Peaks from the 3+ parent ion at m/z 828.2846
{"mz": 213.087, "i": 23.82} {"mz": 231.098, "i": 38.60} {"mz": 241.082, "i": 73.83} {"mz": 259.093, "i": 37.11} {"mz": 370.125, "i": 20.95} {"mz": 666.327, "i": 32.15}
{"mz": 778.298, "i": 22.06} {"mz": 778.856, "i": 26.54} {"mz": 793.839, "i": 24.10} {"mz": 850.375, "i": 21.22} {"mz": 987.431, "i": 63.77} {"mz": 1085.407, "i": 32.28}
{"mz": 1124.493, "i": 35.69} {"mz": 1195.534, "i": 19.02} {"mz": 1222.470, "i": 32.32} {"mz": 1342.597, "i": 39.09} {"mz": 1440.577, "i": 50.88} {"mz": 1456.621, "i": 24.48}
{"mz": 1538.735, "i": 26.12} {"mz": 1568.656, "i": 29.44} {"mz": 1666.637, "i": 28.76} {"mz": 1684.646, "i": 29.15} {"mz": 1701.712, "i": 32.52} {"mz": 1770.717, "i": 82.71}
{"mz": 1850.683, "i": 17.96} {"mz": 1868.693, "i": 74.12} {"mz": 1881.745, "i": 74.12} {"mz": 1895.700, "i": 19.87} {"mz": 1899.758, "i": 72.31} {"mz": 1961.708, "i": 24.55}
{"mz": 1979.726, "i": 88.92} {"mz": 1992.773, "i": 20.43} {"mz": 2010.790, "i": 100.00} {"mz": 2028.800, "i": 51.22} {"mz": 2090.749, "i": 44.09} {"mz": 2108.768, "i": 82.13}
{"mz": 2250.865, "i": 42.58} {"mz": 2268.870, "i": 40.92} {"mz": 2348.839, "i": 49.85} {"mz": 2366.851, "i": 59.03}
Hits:
  EEEES(+79.97)DEDFAHHS(+79.97)DNEQNR(+6.02) | very high, 99%
Modified residues: phosphorylation on S5, phosphorylation on S13 and a heavy SILAC label on R19; Monoisotopic mass: 2481.8327 Da; Share of listed intensity explained: 40%; Source protein: WASH complex subunit 2A (WASHC2A, Q641Q2); Precursor neutral mass: 2481.832 Da; Residues the ladder does not order: E3-D6, F9-A10, H12-D14, N15-R19
Ion assignments:
{"mz": 213.087, "i": 23.82} [unknown] {"mz": 231.098, "i": 38.60} [a2] {"mz": 241.082, "i": 73.83} [b2-H2O] {"mz": 259.093, "i": 37.11} [b2] {"mz": 370.125, "i": 20.95} [b3-H2O] {"mz": 666.327, "i": 32.15} [y5]
{"mz": 778.298, "i": 22.06} [y12++] {"mz": 778.856, "i": 26.54} [unknown] {"mz": 793.839, "i": 24.10} [y13-H3PO4++] {"mz": 850.375, "i": 21.22} [y7-H3PO4] {"mz": 987.431, "i": 63.77} [y8-H3PO4] {"mz": 1085.407, "i": 32.28} [y8]
{"mz": 1124.493, "i": 35.69} [y9-H3PO4] {"mz": 1195.534, "i": 19.02} [y10-H3PO4] {"mz": 1222.470, "i": 32.32} [y9] {"mz": 1342.597, "i": 39.09} [y11-H3PO4] {"mz": 1440.577, "i": 50.88} [y11] {"mz": 1456.621, "i": 24.48} [unknown]
{"mz": 1538.735, "i": 26.12} [unknown] {"mz": 1568.656, "i": 29.44} [unknown] {"mz": 1666.637, "i": 28.76} [y13-H2O] {"mz": 1684.646, "i": 29.15} [y13] {"mz": 1701.712, "i": 32.52} [unknown] {"mz": 1770.717, "i": 82.71} [unknown]
{"mz": 1850.683, "i": 17.96} [unknown] {"mz": 1868.693, "i": 74.12} [y15-H3PO4] {"mz": 1881.745, "i": 74.12} [unknown] {"mz": 1895.700, "i": 19.87} [unknown] {"mz": 1899.758, "i": 72.31} [unknown] {"mz": 1961.708, "i": 24.55} [unknown]
{"mz": 1979.726, "i": 88.92} [unknown] {"mz": 1992.773, "i": 20.43} [unknown] {"mz": 2010.790, "i": 100.00} [unknown] {"mz": 2028.800, "i": 51.22} [unknown] {"mz": 2090.749, "i": 44.09} [unknown] {"mz": 2108.768, "i": 82.13} [unknown]
{"mz": 2250.865, "i": 42.58} [unknown] {"mz": 2268.870, "i": 40.92} [unknown] {"mz": 2348.839, "i": 49.85} [unknown] {"mz": 2366.851, "i": 59.03} [unknown]

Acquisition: The sample originates from Homo sapiens. Digestion: trypsin. Acquired on Q Exactive HF-X. Note that fragments of known charge are reported as if singly charged.